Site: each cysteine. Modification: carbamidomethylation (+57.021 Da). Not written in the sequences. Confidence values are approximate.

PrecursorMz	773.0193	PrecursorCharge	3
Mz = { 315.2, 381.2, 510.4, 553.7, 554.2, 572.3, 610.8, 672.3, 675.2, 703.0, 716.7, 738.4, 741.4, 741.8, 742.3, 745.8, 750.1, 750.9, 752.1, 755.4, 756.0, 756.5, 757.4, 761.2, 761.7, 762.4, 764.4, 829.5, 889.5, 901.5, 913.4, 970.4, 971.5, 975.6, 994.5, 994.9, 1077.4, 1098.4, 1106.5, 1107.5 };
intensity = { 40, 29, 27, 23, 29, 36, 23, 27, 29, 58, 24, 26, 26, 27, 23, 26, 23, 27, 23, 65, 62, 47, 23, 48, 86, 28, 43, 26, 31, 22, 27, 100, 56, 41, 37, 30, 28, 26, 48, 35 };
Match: LGQAAMGQAFMLQGGDCAESFK
Confidence: secure
Molecular formula: C98H153N27O32S3; Theoretical neutral mass: 2316.0337 Da; Measured neutral mass: 2316.036 Da
Assigned peaks: 381.2 -> y_3, 510.4 -> y_4, 553.7 -> b_11(2+), 572.3 -> b_6, 610.8 -> b_12(2+), 703.0 -> b_14(2+), 741.4 -> y_6, 745.8 -> y_13(2+), 913.4 -> y_8, 970.4 -> y_9, 971.5 -> y_9 isotope, 1098.4 -> y_10, 1106.5 -> b_11, 1107.5 -> b_11 isotope

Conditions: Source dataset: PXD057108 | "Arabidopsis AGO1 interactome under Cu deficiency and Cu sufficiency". Sample source (organism): Arabidopsis thaliana. Recorded for this sample: strain: Col-0; material: seedlings; time: 12 days growth; extract: Strep-Tactin affinity purification of TST-AGO1 complexes. enzyme=trypsin. These are CID spectra acquired on Orbitrap Fusion. Fragments were measured at unit resolution, so match them within 0.5 m/z.